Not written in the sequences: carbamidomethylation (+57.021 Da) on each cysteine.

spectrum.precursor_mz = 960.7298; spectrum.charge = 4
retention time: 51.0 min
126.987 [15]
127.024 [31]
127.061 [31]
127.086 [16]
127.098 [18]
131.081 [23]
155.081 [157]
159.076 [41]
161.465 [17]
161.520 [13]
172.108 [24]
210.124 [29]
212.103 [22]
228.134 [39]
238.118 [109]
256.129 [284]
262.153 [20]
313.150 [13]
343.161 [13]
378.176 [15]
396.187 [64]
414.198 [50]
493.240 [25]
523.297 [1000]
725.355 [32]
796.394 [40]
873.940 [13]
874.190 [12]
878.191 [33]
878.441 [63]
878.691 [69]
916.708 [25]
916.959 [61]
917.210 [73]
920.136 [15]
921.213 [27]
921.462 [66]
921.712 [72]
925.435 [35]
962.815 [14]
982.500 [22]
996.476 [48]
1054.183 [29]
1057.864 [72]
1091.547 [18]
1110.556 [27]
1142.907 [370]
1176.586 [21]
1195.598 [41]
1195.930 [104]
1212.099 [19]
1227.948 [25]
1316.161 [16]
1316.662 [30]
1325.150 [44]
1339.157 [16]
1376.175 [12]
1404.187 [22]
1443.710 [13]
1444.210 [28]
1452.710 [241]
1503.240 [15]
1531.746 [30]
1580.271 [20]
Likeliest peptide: ASPGTPGTPELRPTFSPAFSRPSAFSSLAEASDPGPPR - 0.90
Calculated monoisotopic mass: 3838.8915 Da; Error: -0.4 ppm; Share of listed intensity explained: 70%; Cleavages seen: 14 of 37; Protein match: LIM domain-binding protein 3 (LDB3, O75112); Taxon: Homo sapiens
Fragment annotation: y5 = 523.30, y5^2 = 262.15, y7 = 725.36, y8 = 796.39, y9 = 925.44, y10 = 996.48, y18^2 = 921.46, y28^3 = 982.50, y30^3 = 1057.86, y31^3 = 1091.55, y32^3 = 1110.56, y33^3 = 1142.91, y34^3 = 1176.59, y35^3 = 1195.60, y36^3 = 1227.95, y36^4 = 921.21, b2 = 159.08, b3 = 256.13, b4 = 313.15, b5 = 414.20, b3-H2O = 238.12, b5-H2O = 396.19, b6-H2O = 493.24, b18-H2O^2 = 873.94, a2 = 131.08, a3 = 228.13, internal PG-CO = 127.09, internal PG = 155.08, internal SPGT = 343.16, y35^3 iso1 = 1195.93

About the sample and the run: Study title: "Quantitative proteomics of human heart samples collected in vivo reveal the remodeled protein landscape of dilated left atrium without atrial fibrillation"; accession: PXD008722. Sampled organism(s): Homo sapiens. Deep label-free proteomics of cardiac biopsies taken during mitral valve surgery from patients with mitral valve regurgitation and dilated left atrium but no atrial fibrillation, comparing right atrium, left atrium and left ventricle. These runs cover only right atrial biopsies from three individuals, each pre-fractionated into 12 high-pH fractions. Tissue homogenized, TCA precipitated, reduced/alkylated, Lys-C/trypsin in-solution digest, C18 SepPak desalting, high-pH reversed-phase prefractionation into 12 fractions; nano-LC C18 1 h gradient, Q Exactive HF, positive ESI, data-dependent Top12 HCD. Digestion of the proteins employed trypsin. Note that fragmentation was by HCD.